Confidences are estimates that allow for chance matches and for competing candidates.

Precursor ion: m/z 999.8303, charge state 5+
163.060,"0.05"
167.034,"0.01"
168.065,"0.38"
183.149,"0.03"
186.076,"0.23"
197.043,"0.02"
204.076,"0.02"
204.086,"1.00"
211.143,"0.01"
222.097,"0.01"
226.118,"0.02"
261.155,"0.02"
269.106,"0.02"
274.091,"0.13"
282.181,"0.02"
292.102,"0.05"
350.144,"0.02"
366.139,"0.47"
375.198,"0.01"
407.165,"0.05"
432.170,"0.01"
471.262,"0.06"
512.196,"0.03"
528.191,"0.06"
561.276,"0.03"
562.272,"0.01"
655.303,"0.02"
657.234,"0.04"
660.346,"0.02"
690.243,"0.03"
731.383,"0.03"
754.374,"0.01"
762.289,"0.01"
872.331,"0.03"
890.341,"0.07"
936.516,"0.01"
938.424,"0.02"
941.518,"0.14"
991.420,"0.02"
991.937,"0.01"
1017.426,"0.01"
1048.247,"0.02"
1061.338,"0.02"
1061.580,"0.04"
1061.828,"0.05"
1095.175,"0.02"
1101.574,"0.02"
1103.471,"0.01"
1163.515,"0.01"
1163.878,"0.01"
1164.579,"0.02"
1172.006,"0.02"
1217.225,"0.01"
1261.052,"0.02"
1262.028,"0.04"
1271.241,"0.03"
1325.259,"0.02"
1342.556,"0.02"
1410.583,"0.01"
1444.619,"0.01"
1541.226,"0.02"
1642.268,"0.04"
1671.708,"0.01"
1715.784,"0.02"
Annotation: no ion series assigned
Best candidate: not identified

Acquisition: The proteins had been digested by trypsin. Ion dissociation was performed by HCD.